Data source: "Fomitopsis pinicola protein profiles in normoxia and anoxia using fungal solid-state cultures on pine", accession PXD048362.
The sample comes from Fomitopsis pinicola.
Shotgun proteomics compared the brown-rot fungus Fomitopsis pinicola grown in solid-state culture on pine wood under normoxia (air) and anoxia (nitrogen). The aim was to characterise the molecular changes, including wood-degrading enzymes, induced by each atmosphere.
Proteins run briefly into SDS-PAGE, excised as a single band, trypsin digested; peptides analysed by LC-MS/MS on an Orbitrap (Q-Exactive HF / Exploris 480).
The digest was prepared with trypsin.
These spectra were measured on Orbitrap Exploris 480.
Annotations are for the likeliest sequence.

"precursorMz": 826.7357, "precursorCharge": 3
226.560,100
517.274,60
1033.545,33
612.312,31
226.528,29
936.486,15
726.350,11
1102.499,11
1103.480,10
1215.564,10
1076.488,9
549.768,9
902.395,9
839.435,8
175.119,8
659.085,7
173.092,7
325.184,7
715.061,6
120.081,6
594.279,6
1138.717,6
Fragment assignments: 517.274 -> y9²⁺, 1033.545 -> y9, 612.312 -> y5, 936.486 -> y8, 726.350 -> y6, 1102.499 -> b9, 1215.564 -> b10, 839.435 -> y7, 175.119 -> y1, 173.092 -> a2, 120.081 -> immonium F
Peptide call: AEPEDHYFLLTEPPLNPPENR
ID confidence: 90%
Mods: none
Mass error: -0.4 ppm
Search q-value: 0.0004
Precursor neutral mass: 2477.185 Da
Stretches of unproven order: A1-L9, T11-E12, P17-N20